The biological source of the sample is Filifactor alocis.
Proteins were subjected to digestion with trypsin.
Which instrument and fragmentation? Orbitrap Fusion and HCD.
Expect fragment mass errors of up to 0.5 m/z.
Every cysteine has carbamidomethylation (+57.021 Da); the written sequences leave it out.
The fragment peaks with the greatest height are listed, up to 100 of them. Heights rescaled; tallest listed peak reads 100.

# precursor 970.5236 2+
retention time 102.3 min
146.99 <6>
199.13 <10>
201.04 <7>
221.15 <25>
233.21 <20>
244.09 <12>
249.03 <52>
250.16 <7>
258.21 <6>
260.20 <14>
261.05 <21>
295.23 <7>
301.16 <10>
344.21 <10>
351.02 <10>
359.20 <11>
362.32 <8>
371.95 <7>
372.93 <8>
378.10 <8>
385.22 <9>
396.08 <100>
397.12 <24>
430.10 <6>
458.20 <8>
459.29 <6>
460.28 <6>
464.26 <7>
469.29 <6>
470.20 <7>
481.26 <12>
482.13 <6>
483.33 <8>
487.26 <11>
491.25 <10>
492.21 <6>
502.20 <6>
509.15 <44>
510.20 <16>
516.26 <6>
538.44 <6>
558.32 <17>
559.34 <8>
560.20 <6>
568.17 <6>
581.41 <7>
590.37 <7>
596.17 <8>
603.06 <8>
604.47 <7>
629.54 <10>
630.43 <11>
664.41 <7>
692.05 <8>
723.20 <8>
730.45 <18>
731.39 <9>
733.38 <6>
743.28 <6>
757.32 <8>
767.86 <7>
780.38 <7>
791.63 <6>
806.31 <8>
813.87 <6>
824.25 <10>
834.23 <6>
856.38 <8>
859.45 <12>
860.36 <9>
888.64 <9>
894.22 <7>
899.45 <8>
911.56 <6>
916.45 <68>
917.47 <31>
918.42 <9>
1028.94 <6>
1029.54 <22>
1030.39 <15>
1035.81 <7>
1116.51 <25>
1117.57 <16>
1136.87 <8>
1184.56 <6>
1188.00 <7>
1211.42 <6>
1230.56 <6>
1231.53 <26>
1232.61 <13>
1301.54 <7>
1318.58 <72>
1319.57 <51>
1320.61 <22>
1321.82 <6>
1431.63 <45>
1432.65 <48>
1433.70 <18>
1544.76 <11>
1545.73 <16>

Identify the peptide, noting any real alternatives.
TFFIISDSLGETAAQVLK [secure]

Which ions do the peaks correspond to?
146.99 y(1)
221.15 a(2)
249.03 b(2)
260.20 y(2)
359.20 y(3)
378.10 b(3)-H2O
396.08 b(3)
397.12 b(3) M+1
469.29 y(4)-H2O
470.20 y(4)-NH3
481.26 a(4)
487.26 y(4)
491.25 b(4)-H2O
509.15 b(4)
510.20 b(4) M+1
558.32 y(5)
559.34 y(5) M+1
730.45 y(7)
731.39 y(7) M+1
806.31 b(7)-H2O
824.25 b(7)
859.45 y(8)
899.45 y(9)-NH3
916.45 y(9)
917.47 y(9) M+1
1029.54 y(10)
1030.39 y(10) M+1
1116.51 y(11)
1117.57 y(11) M+1
1231.53 y(12)
1232.61 y(12) M+1
1301.54 y(13)-NH3
1318.58 y(13)
1319.57 y(13) M+1
1431.63 y(14)
1432.65 y(14) M+1
1544.76 y(15)

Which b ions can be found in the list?
b2, b3, b4 and b7.

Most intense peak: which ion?
m/z 396.08: b(3), the first 3 residues (TFF), charge 1+.